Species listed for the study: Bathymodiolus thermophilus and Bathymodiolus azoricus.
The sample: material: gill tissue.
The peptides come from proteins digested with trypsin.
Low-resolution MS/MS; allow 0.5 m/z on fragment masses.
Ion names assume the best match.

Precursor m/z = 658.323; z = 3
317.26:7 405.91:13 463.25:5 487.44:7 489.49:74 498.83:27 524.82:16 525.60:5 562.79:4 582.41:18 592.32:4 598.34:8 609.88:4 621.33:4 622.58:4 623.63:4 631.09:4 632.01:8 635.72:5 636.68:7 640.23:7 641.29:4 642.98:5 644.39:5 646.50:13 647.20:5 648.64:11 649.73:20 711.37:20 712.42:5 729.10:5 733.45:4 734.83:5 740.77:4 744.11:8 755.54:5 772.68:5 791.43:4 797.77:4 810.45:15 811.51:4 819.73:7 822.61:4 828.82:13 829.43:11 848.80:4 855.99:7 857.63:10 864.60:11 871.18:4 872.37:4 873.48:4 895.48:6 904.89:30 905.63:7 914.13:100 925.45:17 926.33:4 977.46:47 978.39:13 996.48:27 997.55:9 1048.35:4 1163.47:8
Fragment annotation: 317.26 (y3); 487.44 (y5); 733.45 (y7); 977.46 (y9); 489.49 (y9^2); 524.82 (y10^2); 1163.47 (y11); 582.41 (y11^2); 632.01 (y12^2); 598.34 (b5); 711.37 (b6); 810.45 (b7); 405.91 (b7^2); 925.45 (b8); 463.25 (b8^2); 996.48 (b9); 498.83 (b9^2); 744.11 (b13^2); 828.82 (b15^2); 857.63 (b16^2); 914.13 (b17^2); 904.89 (b17-H2O^2); 712.42 (b6+i); 811.51 (b7+i); 926.33 (b8+i); 978.39 (y9+i); 997.55 (b9+i)
Proposed sequence: HSMELLVDAPM(+15.99)DMGLGIK
Certainty: 90%
Lower-ranked matches: HSMELLVDAPMDM(+15.99)GLGIK, 10%
Mods: oxidation on M11
Molecular formula: C84H141N21O27S3
Monoisotopic mass: 1971.9468 Da
Share of listed intensity explained: 71%